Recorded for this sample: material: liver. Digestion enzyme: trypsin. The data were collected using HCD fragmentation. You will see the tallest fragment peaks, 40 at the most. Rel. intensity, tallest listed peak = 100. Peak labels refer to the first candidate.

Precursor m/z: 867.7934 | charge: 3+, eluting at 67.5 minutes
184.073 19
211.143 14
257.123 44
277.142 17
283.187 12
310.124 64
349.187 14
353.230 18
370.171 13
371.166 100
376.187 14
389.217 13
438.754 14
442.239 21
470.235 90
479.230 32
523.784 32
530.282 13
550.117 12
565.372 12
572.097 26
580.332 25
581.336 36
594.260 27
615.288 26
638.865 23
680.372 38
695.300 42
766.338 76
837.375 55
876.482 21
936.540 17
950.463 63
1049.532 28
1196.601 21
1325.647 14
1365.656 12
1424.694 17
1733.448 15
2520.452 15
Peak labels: y4 (479.23), y5 (594.26), y6 (695.30), y7 (766.34), y8 (837.38), y9 (950.46), y10 (1049.53), y11 (1196.60), y12 (1325.65), y13 (1424.69), b2 (257.12), b3 (371.17), b4 (470.24), b6 (680.37), b8 (876.48), a4 (442.24), internal PL (211.14), internal VEF (376.19)
Interpretation: (+57.02)-AQNVPLPVSTLVEFVIAATDC(+57.02)TAK
Conf.: 75%